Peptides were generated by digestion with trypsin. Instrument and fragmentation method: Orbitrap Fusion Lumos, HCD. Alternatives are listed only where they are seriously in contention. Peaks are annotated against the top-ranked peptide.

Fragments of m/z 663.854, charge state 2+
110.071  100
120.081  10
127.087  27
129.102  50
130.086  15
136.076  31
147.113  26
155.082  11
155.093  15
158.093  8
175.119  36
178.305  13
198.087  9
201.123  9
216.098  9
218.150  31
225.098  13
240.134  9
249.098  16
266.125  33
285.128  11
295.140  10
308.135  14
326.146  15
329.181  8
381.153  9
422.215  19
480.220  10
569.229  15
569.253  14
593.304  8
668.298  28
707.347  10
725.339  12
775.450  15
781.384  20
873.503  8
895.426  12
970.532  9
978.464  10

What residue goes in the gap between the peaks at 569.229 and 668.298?
For a gap of 99.069, the match is valine (V), with residue mass 99.068.

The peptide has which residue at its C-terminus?
Lysine, written K.

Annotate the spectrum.
147.11 y1 +K | 218.15 y2 +A | 873.50 y8 | 326.15 b3 +TSH | 569.23 b5 +QD | 668.30 b6 +V | 781.38 b7 +L | 895.43 b8 +N | 129.10 y1-H2O | 130.09 y1-NH3 | 201.12 y2-NH3 | 308.14 b3-H2O | 978.46 b9-H2O | 198.09 internal NT-H2O | 216.10 internal NT | 225.10 internal SH | 266.13 internal HQ | 329.18 internal LNT | 381.15 internal HQD | 480.22 internal HQDV | 110.07 immonium H

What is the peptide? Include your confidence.
* TSHQDVLNTIAK (99%)

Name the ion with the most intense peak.
At m/z 110.071: immonium H, corresponding to the immonium ion of histidine.

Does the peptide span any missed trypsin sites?
There are none.

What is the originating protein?
ATP synthase subunit alpha (O3P69_017724, A0AAW0SJ94), residues 514 to 525.

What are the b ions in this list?
b3, b5, b6, b7 and b8.